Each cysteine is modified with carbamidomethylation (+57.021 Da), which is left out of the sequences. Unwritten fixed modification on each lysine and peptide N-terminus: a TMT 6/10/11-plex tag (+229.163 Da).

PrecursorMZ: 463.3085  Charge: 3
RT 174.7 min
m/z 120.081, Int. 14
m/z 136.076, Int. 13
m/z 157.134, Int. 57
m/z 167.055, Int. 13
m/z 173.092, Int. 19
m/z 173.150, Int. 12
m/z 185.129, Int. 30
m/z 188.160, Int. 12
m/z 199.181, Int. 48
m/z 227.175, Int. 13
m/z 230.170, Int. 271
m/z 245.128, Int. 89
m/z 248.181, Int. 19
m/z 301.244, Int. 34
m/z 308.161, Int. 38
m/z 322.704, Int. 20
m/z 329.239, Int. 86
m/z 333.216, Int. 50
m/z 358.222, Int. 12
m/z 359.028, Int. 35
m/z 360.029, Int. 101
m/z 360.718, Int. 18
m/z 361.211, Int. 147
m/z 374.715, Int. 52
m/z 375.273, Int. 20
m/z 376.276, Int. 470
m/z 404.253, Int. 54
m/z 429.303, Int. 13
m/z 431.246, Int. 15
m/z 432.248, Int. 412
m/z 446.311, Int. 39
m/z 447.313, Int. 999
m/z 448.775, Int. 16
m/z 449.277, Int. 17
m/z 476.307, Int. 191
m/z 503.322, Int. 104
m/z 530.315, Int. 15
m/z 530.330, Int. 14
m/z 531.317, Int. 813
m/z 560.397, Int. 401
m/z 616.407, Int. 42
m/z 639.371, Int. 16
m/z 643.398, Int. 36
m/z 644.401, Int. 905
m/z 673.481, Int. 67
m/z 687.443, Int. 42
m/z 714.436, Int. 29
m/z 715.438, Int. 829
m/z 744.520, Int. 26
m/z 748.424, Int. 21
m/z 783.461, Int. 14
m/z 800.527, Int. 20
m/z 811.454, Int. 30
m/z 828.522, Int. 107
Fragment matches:
447.313  y2
644.401  b4
715.438  b5
531.317  b3
376.276  y1
432.248  b2
560.397  y3
230.170  whole tag
361.211  b1
828.522  b6
503.322  a3
673.481  y4
157.134  internal-LA-CO
404.253  a2
333.216  a1
199.181  internal-LL-CO
616.407  a4
687.443  a5
185.129  internal-LA
744.520  y5
800.527  a6
429.303  y6²⁺
227.175  internal-LL
Sequence: MAVLALLAK - 99%
PTMs: only the fixed ones
Elemental formula: C59[13C]8H120N12[15N]2O14S
Calculated mass: 1386.9038 Da
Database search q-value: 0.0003
Species: Homo sapiens
Observed mass: 1386.904 Da

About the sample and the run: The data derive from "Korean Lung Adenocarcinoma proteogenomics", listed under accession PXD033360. Sample: Homo sapiens. Sample conditions: material: lung tissue; clinical group: never-smoker lung adenocarcinoma without EGFR or ALK alteration; extract: tryptic peptides, high-pH reversed-phase fraction, global proteome; fraction: 22. Digestion enzyme: trypsin. MS/MS on Q Exactive, fragmentation by HCD.